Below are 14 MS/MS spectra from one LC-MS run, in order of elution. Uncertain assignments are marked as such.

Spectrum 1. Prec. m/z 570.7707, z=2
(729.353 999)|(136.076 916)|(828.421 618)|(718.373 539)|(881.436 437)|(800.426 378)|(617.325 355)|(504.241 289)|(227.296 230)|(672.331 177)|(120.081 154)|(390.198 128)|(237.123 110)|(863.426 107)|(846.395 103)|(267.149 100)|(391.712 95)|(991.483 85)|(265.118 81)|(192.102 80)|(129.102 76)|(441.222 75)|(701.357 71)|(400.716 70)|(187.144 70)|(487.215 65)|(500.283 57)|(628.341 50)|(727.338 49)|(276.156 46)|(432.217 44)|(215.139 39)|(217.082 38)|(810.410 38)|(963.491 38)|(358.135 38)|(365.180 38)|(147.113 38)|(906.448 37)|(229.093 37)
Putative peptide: FFTREPQDT
Confidence: 50%
Close rivals: none
Neutral mass: 1139.527 Da
Interpreted peaks:
120.081  imm. F
217.082  y2-18
267.149  a2
727.338  y6-18
846.395  y7
906.448  b7

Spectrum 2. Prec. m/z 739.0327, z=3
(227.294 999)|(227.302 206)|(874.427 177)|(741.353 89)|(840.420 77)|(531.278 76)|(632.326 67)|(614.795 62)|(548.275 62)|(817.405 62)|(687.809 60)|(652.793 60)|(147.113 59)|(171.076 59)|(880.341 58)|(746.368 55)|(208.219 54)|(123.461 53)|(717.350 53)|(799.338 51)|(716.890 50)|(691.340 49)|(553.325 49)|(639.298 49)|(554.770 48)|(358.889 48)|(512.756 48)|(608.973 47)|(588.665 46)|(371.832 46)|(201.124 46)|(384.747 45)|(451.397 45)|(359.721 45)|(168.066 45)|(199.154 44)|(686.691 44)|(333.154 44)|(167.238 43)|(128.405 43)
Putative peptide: LRDGSPDVTTADIGANTPDATK
Confidence: 90%
Close rivals: none
Modifications: none | Chemical formula: C91H151N27O37 | Matched intensity: 26% | Cleavages seen: 9 of 21 | Species: Homo sapiens | Neutral mass: 2214.076 Da
Interpreted peaks:
147.113  y1
512.756  b10-18(2+)
531.278  y5
548.275  b11-18(2+)
614.795  b12(2+)
632.326  y6
691.340  b14-17(2+)
741.353  b7
746.368  y7
817.405  y8
840.420  b8
874.427  y9

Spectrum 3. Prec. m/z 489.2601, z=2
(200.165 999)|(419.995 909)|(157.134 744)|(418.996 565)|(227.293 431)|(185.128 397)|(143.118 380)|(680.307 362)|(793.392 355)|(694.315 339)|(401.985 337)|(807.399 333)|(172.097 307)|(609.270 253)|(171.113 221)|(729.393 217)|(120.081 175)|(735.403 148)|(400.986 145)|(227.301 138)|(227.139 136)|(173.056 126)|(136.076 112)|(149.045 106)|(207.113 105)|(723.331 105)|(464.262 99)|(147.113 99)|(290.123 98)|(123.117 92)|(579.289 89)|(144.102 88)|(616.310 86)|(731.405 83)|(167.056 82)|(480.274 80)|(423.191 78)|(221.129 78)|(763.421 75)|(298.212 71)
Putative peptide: AIIAWM[Oxidation]EK
Confidence: 65%
Close rivals: none
Neutral mass: 976.506 Da
Interpreted peaks:
147.113  y1
157.134  a2
185.128  b2
298.212  b3
423.191  y3
609.270  y4
616.310  y5-64
680.307  y5
729.393  y6-64
793.392  y6

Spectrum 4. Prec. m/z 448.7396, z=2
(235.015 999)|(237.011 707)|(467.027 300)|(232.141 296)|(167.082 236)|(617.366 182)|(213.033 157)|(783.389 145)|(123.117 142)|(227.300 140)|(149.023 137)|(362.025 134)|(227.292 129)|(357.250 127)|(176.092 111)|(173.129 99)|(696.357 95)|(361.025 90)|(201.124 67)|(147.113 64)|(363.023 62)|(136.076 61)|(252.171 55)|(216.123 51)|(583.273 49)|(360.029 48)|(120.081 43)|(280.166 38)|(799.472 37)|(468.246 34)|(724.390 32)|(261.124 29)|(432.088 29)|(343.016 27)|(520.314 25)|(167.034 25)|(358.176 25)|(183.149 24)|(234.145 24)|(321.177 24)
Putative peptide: LSLDFSSK
Confidence: 90%
Close rivals: none
Modifications: none | Chemical formula: C40H65N9O14 | Matched intensity: 13% | Cleavages seen: 7 of 7 | Species: Homo sapiens | Neutral mass: 895.465 Da
Interpreted peaks:
120.081  imm. F
147.113  y1
173.129  a2
201.124  b2
234.145  y2
321.177  y3
468.246  y4
583.273  y5
696.357  y6
783.389  y7

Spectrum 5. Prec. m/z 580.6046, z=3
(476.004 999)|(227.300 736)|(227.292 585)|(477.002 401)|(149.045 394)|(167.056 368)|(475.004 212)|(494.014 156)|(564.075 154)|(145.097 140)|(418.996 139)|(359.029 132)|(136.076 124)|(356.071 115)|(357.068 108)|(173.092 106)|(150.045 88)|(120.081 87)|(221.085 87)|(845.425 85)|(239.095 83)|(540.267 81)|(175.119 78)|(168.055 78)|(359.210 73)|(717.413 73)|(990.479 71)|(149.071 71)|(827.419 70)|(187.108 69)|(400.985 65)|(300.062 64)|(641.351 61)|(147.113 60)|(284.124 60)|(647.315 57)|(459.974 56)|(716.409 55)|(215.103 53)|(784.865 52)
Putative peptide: TAE[Dehydrated]YDVAYGESHLFR
Confidence: 25%
Close rivals: TAEYDVAYGES[Dehydrated]HLFR (confidence 5%)
These differ only in where the modification sits.
Neutral mass: 1738.792 Da
Interpreted peaks for the leading candidate:
120.081  imm. F
136.076  imm. Y
145.097  a2
173.092  b2
175.119  y1
284.124  b3
540.267  y9(2+)
641.351  y5-18
647.315  y11(2+)
827.419  y7-18
845.425  y7
990.479  y8-18

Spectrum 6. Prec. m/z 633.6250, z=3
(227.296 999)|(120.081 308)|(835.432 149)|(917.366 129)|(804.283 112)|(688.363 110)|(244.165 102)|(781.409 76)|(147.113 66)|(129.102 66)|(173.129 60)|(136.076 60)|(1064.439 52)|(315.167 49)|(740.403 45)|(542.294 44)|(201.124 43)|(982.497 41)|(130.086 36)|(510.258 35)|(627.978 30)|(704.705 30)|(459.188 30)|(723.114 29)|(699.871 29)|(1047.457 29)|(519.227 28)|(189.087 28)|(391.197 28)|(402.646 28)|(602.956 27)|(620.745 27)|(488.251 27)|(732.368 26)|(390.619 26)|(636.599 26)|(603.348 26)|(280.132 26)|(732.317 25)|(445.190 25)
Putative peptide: TEH[Oxidation]GSEM[Oxidation]LFFGNAIEGK
Confidence: 35%
Close rivals: none
Neutral mass: 1897.853 Da
Interpreted peaks:
120.081  imm. F
129.102  y1-18
130.086  y1-17
147.113  y1
315.167  y3-18
402.646  b7(2+)
459.188  b8(2+)
688.363  y7
804.283  b7
835.432  y8
917.366  b8
982.497  y9
1064.439  b9

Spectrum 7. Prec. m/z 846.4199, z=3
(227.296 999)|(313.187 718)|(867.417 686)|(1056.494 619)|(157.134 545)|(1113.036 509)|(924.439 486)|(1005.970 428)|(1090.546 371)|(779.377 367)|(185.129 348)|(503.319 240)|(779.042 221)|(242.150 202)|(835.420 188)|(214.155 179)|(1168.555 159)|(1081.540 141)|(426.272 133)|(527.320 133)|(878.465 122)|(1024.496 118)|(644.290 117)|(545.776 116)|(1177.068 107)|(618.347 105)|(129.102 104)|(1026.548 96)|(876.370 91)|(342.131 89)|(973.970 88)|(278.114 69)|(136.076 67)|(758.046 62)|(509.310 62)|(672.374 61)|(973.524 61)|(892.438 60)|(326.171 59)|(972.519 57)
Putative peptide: AIQLTYNPDESSKPN[Deamidated]M[Oxidation]IDAATLK
Confidence: 90%
Close rivals: none
Modifications: deamidation on N15 and oxidation on M16 | Chemical formula: C109H177N27O40S | Matched intensity: 78% | Cleavages seen: 10 of 22 | Species: Homo sapiens | Neutral mass: 2536.238 Da
Interpreted peaks:
129.102  y1-18
136.076  imm. Y
157.134  a2
185.129  b2
214.155  internal-IQ-28
242.150  internal-IQ
278.114  internal-YN
313.187  b3
342.131  internal-PDE
426.272  b4
503.319  y5
509.310  b5-18
527.320  b5
545.776  y10(2+)
618.347  y6
644.290  internal-PDESSK
672.374  b6-18
835.420  y16-64(2+)
867.417  y16(2+)
878.465  y8
892.438  y17-64(2+)
924.439  y17(2+)
973.970  y18-64(2+)
1005.970  y18(2+)
1024.496  y19-64(2+)
1026.548  y10-64
1056.494  y19(2+)
1090.546  y10
1113.036  y20(2+)
1168.555  y21-17(2+)
1177.068  y21(2+)

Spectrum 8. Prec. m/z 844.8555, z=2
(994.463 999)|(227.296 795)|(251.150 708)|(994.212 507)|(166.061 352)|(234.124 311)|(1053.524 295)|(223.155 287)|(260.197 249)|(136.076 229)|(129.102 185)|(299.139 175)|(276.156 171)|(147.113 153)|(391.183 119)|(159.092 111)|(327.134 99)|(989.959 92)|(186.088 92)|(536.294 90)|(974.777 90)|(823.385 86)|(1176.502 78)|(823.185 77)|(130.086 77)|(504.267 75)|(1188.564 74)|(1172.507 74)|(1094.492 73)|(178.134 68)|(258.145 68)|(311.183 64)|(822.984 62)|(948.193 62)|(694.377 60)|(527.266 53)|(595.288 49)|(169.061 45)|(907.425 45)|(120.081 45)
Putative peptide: YYW[Trp->Kynurenin]GGQYTWDM[Oxidation]AK
Confidence: 20%
Close rivals: YYWGGQYTW[Trp->Kynurenin]DM[Oxidation]AK (confidence 20%)
These differ only in where the modification sits.
Neutral mass: 1687.696 Da
Interpreted peaks for the leading candidate:
129.102  y1-18
130.086  y1-17
136.076  imm. Y
147.113  y1
159.092  imm. W
299.139  a2
327.134  b2
994.463  y8-64
1172.507  y10

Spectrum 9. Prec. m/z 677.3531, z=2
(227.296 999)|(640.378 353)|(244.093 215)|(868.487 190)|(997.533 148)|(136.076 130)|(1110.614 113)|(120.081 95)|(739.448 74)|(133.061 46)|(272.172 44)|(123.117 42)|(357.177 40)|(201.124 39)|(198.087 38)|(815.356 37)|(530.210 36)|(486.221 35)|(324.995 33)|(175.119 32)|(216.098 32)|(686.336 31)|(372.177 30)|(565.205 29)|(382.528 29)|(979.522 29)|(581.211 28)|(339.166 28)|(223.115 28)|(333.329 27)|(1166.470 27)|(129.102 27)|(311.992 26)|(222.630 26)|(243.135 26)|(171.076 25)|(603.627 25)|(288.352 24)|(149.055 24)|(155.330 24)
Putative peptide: N[Deamidated]QLEEVPSALPR
Confidence: 60%
Close rivals: NQ[Deamidated]LEEVPSALPR (confidence 40%)
These differ only in where the modification sits.
Species: Homo sapiens | Neutral mass: 1352.692 Da
Interpreted peaks for the leading candidate:
175.119  y1
216.098  a2
243.135  internal-LE
244.093  b2
272.172  y2
339.166  b3-18
357.177  b3
372.177  internal-LEE
486.221  b4
640.378  y6
739.448  y7
868.487  y8
979.522  y9-18
997.533  y9
1110.614  y10

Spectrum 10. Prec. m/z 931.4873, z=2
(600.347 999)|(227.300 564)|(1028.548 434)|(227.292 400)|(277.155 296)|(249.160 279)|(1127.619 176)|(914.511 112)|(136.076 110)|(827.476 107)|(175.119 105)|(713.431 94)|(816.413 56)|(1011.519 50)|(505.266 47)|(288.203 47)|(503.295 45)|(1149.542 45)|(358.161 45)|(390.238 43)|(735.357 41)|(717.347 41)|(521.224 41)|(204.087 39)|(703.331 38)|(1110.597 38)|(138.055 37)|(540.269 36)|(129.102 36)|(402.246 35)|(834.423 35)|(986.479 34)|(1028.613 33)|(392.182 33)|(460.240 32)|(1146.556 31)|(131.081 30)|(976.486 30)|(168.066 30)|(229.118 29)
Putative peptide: LYIDETVNSNIPTNLR
Confidence: 99%
Close rivals: none
Modifications: none | Chemical formula: C81H132N22O28 | Matched intensity: 71% | Cleavages seen: 13 of 15 | Species: Homo sapiens | Neutral mass: 1860.960 Da
Interpreted peaks:
136.076  imm. Y
175.119  y1
229.118  internal-ID
249.160  a2
277.155  b2
288.203  y2
358.161  internal-IDE
390.238  b3
392.182  internal-YID
402.246  y3
503.295  y4
505.266  b4
521.224  internal-YIDE
600.347  y5
713.431  y6
717.347  b6-18
735.357  b6
816.413  b7-18
827.476  y7
834.423  b7
914.511  y8
1011.519  y9-17
1028.548  y9
1110.597  y10-17
1127.619  y10
1149.542  b10

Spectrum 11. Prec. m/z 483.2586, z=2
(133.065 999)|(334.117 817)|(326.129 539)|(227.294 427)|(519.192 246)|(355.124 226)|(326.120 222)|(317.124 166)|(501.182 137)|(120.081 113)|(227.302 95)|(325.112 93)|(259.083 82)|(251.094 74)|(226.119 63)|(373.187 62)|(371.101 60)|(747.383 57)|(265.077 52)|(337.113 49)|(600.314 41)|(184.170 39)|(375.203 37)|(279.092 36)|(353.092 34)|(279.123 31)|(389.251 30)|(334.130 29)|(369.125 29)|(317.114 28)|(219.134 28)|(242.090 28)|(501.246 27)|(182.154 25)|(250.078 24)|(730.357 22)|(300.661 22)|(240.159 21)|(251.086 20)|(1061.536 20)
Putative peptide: QFVPQFIS
Confidence: 40%
Close rivals: none
Neutral mass: 964.503 Da
Interpreted peaks:
120.081  imm. F
219.134  y2
375.203  b3
600.314  b5
730.357  b6-17
747.383  b6

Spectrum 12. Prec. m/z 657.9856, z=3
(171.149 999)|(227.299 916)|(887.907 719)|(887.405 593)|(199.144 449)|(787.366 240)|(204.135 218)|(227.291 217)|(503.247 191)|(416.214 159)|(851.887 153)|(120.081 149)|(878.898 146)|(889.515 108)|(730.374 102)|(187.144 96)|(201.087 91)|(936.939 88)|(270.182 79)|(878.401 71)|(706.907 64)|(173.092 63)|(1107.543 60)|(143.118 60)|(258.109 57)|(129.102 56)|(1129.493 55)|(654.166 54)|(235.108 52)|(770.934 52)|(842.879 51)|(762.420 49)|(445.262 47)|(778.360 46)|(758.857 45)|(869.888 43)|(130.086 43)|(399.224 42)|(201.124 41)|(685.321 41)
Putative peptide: VVAEGFDFANGINISPDGK with a sodium ion in place of a proton (+21.982 Da); the site is not settled
Confidence: 90%
Close rivals: none
Species: Homo sapiens | Neutral mass: 1970.935 Da
Interpreted peaks:
120.081  imm. F
129.102  y1-18
130.086  y1-17
171.149  a2
173.092  internal-AE-28
199.144  b2
201.087  internal-AE
201.124  internal-IS
204.135  y2
258.109  internal-AEG
270.182  b3
399.224  b4
416.214  y4
503.247  y5
685.321  y13(2+)
730.374  y7
758.857  y14(2+)
778.360  y15-18(2+)
787.366  y15(2+)
842.879  y16-18(2+)
851.887  y16(2+)
878.401  y17-18(2+)
878.898  y17-17(2+)
936.939  y18(2+)
1129.493  b11

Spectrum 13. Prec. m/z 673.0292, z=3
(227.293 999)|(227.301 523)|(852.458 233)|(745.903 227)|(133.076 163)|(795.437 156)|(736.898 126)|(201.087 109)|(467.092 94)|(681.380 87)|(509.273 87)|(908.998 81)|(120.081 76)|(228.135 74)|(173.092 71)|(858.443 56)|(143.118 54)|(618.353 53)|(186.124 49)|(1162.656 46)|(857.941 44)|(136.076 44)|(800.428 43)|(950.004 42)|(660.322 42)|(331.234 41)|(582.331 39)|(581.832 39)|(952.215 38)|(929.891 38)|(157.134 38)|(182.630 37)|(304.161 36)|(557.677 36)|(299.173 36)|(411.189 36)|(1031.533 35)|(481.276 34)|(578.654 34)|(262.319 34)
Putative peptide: EAINVEQAFQTIARN[Deamidated]ALK
Confidence: 75%
Close rivals: EAINVEQAFQ[Deamidated]TIARNALK (confidence 10%)
These differ only in where the modification sits.
Species: Homo sapiens | Neutral mass: 2016.066 Da
Interpreted peaks for the leading candidate:
120.081  imm. F
173.092  a2
201.087  b2
299.173  internal-AIN
331.234  y3
411.189  b4-17
509.273  b5-18
581.832  y10(2+)
582.331  y10(2+) M+1
681.380  y12(2+)
736.898  y13-18(2+)
745.903  y13(2+)
795.437  y14(2+)
852.458  y15(2+)
908.998  y16(2+)
1162.656  y10

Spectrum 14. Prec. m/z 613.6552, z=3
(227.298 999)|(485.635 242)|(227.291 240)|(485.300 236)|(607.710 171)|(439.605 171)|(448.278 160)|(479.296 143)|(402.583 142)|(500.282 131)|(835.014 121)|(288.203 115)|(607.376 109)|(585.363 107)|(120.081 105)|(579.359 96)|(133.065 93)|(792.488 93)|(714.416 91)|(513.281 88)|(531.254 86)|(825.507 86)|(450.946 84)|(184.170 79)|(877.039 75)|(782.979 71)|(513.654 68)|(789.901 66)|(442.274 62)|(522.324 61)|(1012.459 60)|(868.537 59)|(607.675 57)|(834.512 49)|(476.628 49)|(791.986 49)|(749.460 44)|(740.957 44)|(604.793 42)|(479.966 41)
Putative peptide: FLEQELETITIPDLR with a sodium ion in place of a proton (+21.982 Da); the site is not settled
Confidence: 40%
Close rivals: none
Neutral mass: 1837.944 Da
Interpreted peaks:
120.081  imm. F
288.203  y2
500.282  y4
714.416  y6
789.901  y13(2+)
1012.459  b8

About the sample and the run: The sample under study is from Homo sapiens. Cleaved with trypsin. The spectra come from Orbitrap Exploris 480, and fragmentation was by HCD.